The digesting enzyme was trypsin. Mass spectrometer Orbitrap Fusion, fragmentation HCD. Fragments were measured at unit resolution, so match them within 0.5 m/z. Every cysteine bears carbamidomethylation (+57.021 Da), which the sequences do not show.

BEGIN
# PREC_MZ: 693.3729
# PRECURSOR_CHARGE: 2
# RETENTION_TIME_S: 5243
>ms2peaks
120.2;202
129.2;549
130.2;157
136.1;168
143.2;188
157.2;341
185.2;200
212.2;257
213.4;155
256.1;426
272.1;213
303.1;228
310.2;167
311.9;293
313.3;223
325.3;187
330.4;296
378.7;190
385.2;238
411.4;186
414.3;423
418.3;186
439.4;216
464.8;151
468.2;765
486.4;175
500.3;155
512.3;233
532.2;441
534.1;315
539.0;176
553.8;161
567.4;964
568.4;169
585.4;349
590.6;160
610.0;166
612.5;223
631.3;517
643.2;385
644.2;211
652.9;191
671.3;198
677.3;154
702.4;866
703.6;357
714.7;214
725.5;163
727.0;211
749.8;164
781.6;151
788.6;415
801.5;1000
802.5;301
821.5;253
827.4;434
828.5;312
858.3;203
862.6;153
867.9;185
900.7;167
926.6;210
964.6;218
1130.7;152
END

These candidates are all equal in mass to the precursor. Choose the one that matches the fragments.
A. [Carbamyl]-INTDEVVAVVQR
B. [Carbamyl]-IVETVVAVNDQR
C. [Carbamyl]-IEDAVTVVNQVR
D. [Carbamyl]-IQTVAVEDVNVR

[Carbamyl]-IVETVVAVNDQR, option B. The number of matched b and y ions is 3 for A, 13 for B, 2 for C and 2 for D.

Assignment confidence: 85%
Ions assigned:
- a1, 129.2
- b1, 157.2
- b2, 256.1
- y2, 303.1
- b3, 385.2
- y3, 418.3
- b4-H2O, 468.2
- b4, 486.4
- y4, 532.2
- b5, 585.4
- y5, 631.3
- y6, 702.4
- y7, 801.5
- y7 isotope, 802.5
- y10, 1130.7